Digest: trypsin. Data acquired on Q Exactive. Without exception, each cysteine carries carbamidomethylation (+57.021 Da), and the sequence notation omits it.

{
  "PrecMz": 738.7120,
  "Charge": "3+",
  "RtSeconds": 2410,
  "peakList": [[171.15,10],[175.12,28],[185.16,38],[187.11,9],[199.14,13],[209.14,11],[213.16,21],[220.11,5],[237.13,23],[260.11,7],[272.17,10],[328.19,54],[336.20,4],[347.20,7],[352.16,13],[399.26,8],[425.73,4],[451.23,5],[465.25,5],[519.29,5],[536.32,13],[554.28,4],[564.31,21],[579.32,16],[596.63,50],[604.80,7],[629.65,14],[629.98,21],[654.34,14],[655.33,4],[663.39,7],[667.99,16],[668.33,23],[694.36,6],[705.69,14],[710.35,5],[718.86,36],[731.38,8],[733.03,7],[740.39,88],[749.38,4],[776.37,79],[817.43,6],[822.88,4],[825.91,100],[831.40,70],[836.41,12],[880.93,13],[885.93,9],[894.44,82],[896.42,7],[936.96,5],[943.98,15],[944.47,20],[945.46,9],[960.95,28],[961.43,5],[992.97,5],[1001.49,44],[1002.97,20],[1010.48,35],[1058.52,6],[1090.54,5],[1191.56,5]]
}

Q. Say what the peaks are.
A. y1 at 175.12, a2 at 185.16, int(VH-CO) at 209.14, b2 at 213.16, int(VH) at 237.13, b3 at 328.19, int(VHV) at 336.20, int(DVH) at 352.16, int(DVHV) at 451.23, int(LDVH) at 465.25, a5 at 536.32, b5 at 564.31, y5 at 579.32, y11++ at 604.80, y17+++ at 629.65, y17+++ 13C at 629.98, y12++ at 654.34, y18+++ at 667.99, y18+++ 13C at 668.33, y6 at 694.36, y19+++ at 705.69, y13-NH3++ at 710.35, y13++ at 718.86, precursor-NH3+++ at 733.03, y14++ at 776.37, y15++ at 825.91, y16++ at 894.44, y17++ at 943.98, y17++ 13C at 944.47, y18-NH3++ at 992.97, y18++ at 1001.49

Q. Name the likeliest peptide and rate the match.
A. VLDVHVDEVTGAERDAVYAR, 99%